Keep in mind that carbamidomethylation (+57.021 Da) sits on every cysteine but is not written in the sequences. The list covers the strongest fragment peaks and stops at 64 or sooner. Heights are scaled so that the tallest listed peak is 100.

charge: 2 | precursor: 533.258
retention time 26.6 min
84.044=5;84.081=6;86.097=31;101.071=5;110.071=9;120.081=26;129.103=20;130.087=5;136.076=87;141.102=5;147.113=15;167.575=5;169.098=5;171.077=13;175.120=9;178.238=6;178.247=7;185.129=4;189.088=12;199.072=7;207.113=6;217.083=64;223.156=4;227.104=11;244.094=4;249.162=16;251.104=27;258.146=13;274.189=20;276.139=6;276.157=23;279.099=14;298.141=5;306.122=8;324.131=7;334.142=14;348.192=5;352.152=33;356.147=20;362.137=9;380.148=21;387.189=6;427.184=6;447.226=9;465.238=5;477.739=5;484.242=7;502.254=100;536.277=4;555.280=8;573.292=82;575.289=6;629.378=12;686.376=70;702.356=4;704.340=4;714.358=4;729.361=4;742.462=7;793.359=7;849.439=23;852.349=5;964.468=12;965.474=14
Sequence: TDYIAPEEK 99%
Mods: none
Elemental formula: C47H72N10O18
Matched intensity: 75%
Backbone bonds with an ion: 7 of 8
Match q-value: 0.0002
Neutral mass: 1064.501 Da
Assignments:
84.04 imm. E-18
84.08 imm. K-17
86.10 imm. L/I
129.10 y1-18
130.09 y1-17
136.08 imm. Y
141.10 AP-28 internal
147.11 y1
169.10 AP internal
185.13 IA internal
189.09 a2
199.07 b2-18
217.08 b2
227.10 PE internal
251.10 DY-28 internal
258.15 y2-18
276.16 y2
279.10 DY internal
298.14 APE internal
348.19 YIA internal
352.15 a3
356.15 PEE internal
362.14 b3-18
380.15 b3
387.19 y3-18
427.18 APEE internal
484.24 y4-18
502.25 y4
555.28 y5-18
573.29 y5
686.38 y6
849.44 y7
964.47 y8

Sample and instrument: The sample material stems from Prevotella intermedia ATCC 25611 = DSM 20706. Conditions of this sample: strain: ATCC 25611; medium: brain-heart infusion and tryptic soy broth with hemin, vitamin K and cysteine; time: 24 h growth. The digest was prepared with trypsin. The instrument in this experiment was Orbitrap Fusion Lumos; ions were fragmented by HCD.